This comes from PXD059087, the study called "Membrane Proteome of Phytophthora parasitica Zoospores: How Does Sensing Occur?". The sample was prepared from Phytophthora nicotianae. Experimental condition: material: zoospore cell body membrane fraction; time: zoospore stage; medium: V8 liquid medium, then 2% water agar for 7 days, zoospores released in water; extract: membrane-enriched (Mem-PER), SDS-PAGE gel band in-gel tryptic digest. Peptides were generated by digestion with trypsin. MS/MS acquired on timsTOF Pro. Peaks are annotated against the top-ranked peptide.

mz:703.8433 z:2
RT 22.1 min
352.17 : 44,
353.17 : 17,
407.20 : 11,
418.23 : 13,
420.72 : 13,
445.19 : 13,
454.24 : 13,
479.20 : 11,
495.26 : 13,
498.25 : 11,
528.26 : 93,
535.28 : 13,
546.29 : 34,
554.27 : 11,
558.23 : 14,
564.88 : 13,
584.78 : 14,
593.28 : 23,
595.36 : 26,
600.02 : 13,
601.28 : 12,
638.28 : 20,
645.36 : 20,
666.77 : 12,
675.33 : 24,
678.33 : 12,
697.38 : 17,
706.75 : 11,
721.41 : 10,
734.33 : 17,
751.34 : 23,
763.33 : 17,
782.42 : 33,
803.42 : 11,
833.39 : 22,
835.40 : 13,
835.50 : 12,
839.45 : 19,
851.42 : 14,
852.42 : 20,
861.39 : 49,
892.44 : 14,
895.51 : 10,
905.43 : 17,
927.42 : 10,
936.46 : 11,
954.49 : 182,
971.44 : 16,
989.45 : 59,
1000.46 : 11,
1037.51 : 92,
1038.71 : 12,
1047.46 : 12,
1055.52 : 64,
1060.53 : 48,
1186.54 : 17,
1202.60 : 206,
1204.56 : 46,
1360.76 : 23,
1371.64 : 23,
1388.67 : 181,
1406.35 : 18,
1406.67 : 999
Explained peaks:
mz,ion
418.23,y4
546.29,y5 +Q
645.36,y6 +V
782.42,y7 +H
839.45,y8 +G
1055.52,y10 +TN(+0.98)
528.26,y10++
1202.60,y11 +F
675.33,y12++ +F
352.17,b3 +GFF
861.39,b8
989.45,b9 +Q
936.46,y9-H2O
1037.51,y10-H2O
593.28,y11-NH3++
971.44,b9-H2O
1186.54,b11-NH3
833.39,a8
1406.67,precursor
Peptide call: GFFTN(+0.98)GHVQVDGK 0.95
PTMs: deamidation on N5
Precursor mass error: +6.7 ppm
Matched intensity: 64%
Bonds covered: 8 of 12
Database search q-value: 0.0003
Measured neutral mass: 1405.672 Da